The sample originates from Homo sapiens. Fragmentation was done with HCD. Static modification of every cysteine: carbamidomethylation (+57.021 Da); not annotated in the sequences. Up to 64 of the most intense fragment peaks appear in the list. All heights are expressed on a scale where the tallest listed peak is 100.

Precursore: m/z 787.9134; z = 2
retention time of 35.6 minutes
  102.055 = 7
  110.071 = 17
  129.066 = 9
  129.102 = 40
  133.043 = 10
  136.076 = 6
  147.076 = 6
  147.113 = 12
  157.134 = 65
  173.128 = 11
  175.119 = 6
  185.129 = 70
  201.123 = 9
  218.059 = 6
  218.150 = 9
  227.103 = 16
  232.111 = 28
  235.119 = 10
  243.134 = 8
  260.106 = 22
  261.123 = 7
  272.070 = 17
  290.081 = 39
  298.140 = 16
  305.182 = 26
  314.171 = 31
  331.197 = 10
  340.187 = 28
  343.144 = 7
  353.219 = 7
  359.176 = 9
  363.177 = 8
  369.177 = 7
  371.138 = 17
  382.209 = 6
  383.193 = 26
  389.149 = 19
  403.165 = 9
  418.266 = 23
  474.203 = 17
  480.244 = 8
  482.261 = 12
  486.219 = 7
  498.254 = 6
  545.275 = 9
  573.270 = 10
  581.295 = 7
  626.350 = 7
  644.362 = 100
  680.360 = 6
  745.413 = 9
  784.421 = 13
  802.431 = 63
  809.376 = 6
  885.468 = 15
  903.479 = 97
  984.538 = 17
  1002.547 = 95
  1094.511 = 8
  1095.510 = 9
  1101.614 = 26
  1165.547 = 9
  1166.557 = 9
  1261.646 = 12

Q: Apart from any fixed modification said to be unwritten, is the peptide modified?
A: No reportable modification.

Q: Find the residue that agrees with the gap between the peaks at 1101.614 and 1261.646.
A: The residue matching the gap of 160.032 is cysteine (C) with carbamidomethylation, residue mass 160.031.

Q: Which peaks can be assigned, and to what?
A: 147.113 y_1, 218.150 y_2, 305.182 y_3, 418.266 y_4, 644.362 y_6, 745.413 y_7, 802.431 y_8, 903.479 y_9, 1002.547 y_10, 1101.614 y_11, 1261.646 y_12, 185.129 b_2, 314.171 b_3, 474.203 b_4, 573.270 b_5, 129.102 y_1-H2O, 201.123 y_2-NH3, 626.350 y_6-H2O, 784.421 y_8-H2O, 885.468 y_9-H2O, 984.538 y_10-H2O, 157.134 a_2, 545.275 a_5, 227.103 internal PE, 232.111 internal CV-CO, 243.134 internal LE, 260.106 internal CV, 272.070 internal EC-H2O, 290.081 internal EC, 340.187 internal PEL, 359.176 internal CVV, 371.138 internal ECV-H2O, 389.149 internal ECV, 403.165 internal LEC, 498.254 internal PELSA, 102.055 immonium E, 133.043 immonium C(cam)

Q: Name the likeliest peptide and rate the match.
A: ALECVVTGTPELSAK - 0.99

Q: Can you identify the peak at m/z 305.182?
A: m/z 305.182 corresponds to y_3, i.e. the last 3 residues (SAK), charge 1+.

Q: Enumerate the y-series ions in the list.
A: y1, y2, y3, y4, y6, y7, y8, y9, y10, y11 and y12.

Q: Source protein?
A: Titin (TTN, Q8WZ42), residues 7590 to 7604.